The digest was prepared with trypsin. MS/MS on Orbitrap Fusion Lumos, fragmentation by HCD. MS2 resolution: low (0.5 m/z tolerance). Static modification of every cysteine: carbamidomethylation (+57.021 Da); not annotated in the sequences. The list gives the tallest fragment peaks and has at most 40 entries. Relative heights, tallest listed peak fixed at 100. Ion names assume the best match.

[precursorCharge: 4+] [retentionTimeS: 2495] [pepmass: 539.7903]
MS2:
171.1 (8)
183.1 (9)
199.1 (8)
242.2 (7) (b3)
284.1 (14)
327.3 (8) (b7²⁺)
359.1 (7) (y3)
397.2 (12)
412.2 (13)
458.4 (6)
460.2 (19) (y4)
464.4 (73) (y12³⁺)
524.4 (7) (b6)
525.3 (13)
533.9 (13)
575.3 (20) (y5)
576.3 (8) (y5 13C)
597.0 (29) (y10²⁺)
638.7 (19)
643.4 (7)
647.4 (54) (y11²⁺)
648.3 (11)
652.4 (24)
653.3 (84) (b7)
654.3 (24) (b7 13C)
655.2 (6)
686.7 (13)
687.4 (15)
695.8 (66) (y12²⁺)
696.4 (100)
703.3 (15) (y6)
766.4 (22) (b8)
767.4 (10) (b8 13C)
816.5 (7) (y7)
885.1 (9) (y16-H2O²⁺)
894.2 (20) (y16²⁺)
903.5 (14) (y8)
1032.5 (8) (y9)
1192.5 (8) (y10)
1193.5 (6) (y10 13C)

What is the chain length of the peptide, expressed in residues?
A total of 20 residues.

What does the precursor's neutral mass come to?
By the relation M = (m/z − 1.00728) × 4, M is 2155.132 Da.

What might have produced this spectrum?
#1 AGLKPGELPTCESLKDTIAR (prob. 99%)

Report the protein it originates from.
Phosphoglycerate mutase 2 (PGAM2, P15259), residues 143 to 162.

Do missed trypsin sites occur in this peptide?
Missed sites: 1, after K15.

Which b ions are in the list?
b3, b6, b7 and b8.